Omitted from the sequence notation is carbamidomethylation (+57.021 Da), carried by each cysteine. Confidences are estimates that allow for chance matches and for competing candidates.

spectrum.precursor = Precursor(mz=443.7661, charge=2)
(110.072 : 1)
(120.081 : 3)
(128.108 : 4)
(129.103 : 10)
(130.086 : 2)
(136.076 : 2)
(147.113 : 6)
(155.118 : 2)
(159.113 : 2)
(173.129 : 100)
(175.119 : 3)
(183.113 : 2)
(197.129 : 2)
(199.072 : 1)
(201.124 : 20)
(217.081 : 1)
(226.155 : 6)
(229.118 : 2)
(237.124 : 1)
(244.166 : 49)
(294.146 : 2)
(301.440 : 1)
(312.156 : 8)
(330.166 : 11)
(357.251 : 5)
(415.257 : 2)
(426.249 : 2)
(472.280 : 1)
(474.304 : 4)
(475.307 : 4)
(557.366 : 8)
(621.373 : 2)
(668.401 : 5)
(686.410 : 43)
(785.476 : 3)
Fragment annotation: y1-H2O (129.103) | y1-NH3 (130.086) | y1 (147.113) | a2 (173.129) | b2-H2O (183.113) | internal ES-H2O (199.072) | b2 (201.124) | internal ES (217.081) | y2-H2O (226.155) | internal VE (229.118) | y2 (244.166) | b3-H2O (312.156) | b3 (330.166) | y3 (357.251) | y5 (557.366) | y6-H2O (668.401) | y6 (686.410) | y7 (785.476)
Top candidate: TVESLLPK
Confidence: high
Mods: none | Molecular formula: C40H71N9O13 | Calculated mass: 885.5171 Da | Precursor mass error: +0.6 ppm | Intensity explained: 89% | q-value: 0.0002 | Taxon: Danio rerio

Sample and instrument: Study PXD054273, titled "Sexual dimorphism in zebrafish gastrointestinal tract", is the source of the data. The sample under study is from Danio rerio. Conditions of this sample: material: gastrointestinal tract. Enzyme used for proteolysis: trypsin. For these measurements the instrument was Q Exactive HF and fragmentation was done by HCD.